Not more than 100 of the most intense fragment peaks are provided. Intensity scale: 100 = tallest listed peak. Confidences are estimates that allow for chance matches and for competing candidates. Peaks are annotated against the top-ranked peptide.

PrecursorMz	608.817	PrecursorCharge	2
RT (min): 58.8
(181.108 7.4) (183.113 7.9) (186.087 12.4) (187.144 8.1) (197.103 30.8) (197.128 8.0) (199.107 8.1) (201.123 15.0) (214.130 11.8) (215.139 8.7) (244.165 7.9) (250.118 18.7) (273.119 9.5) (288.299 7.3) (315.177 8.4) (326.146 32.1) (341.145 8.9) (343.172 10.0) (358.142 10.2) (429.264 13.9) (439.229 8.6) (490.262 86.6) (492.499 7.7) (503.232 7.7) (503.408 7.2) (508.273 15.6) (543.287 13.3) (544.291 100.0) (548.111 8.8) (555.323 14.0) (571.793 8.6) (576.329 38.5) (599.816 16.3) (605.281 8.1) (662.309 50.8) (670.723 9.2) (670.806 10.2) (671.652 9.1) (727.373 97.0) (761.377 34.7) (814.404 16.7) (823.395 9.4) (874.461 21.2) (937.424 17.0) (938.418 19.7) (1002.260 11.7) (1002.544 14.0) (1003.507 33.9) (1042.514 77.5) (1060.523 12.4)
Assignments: y4 at 490.262, y6 at 662.309, y7 at 761.377, y8 at 874.461, y9 at 1003.507, b2 at 214.130, b3 at 343.172, b5 at 555.323, b7 at 727.373, b8 at 814.404, b10 at 1042.514, y2-NH3 at 273.119, y10-NH3^2 at 571.793, b2-NH3 at 197.103, b3-NH3 at 326.146, b4-NH3 at 439.229, a3 at 315.177, prec-H2O^2 at 599.816, internal-SI-H2O at 183.113, internal-SI at 201.123
Possible sequences:
1. GREIVGDSIDR (prob. 99%)
Elemental formula: C49H85N17O19
Theoretical neutral mass: 1215.6208 Da
From protein: Ferritin/DPS domain-containing protein (CT1328, Q8KCT3)
Protein positions: 5-15
Stretches of unproven order: G1-R2, G6-D7, I9-D10

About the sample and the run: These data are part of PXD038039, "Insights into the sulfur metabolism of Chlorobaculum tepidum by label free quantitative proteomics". Material from Chlorobaculum tepidum TLS was analysed. The sample: material: whole cell lysate; time: 40 hours post incubation. Proteins were proteolysed with trypsin. The method of fragmentation was HCD.